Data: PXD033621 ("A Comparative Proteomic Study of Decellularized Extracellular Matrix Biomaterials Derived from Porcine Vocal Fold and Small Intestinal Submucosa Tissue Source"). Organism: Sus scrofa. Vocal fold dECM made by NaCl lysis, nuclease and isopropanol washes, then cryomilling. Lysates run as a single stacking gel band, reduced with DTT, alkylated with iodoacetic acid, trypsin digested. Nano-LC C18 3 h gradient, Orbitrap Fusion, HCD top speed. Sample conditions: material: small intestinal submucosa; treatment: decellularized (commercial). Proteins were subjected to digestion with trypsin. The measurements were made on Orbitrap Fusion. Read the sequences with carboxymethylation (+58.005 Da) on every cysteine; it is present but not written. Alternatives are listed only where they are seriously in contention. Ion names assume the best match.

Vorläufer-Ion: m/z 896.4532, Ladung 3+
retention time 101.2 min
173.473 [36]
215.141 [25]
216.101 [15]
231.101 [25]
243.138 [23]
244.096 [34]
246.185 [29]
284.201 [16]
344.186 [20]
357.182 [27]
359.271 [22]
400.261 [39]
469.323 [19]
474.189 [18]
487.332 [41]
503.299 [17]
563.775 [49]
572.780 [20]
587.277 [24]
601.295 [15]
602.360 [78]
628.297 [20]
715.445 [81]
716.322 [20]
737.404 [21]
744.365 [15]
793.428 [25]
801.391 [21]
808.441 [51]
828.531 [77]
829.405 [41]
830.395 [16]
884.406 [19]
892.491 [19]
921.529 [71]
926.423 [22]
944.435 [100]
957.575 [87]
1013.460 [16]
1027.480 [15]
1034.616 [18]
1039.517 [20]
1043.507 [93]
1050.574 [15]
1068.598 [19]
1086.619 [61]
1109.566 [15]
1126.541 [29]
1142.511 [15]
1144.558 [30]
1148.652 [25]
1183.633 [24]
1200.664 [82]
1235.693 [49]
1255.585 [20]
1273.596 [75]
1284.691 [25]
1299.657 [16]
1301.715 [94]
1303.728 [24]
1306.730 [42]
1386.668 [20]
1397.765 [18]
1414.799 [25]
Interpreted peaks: y2 (246.19), y3 (359.27), y4 (487.33), y5 (602.36), y6 (715.45), y7 (828.53), y8 (957.58), y9 (1086.62), y10 (1200.66), y11 (1301.72), y12 (1414.80), b2 (243.14), b5 (601.30), b6 (716.32), b7 (829.41), b8 (944.44), b9 (1043.51), b10 (1144.56), b10++ (572.78), b11 (1273.60), b13++ (744.37), b14++ (801.39), y4-H2O (469.32), y10-NH3 (1183.63), y11-NH3 (1284.69), y12-NH3 (1397.77), b8-H2O (926.42), b10-H2O (1126.54), b10-H2O++ (563.78), b11-H2O (1255.59), b11-H2O++ (628.30), a2 (215.14), internal-TN (216.10), internal-TE (231.10), internal-NE (244.10), internal-TEL (344.19), internal-LDQ (357.18), internal-DKDD (474.19)
Suggested sequence: LEDKDDLDVTELTNEELLDQLVK
ID confidence: 0.99
Modified residues: none
Formula: C115H191N27O46
Theoretical neutral mass: 2686.3437 Da
Measured neutral mass: 2686.338 Da
Order not fixed by the main ion series: L1-E2, D3-D5, V22-K23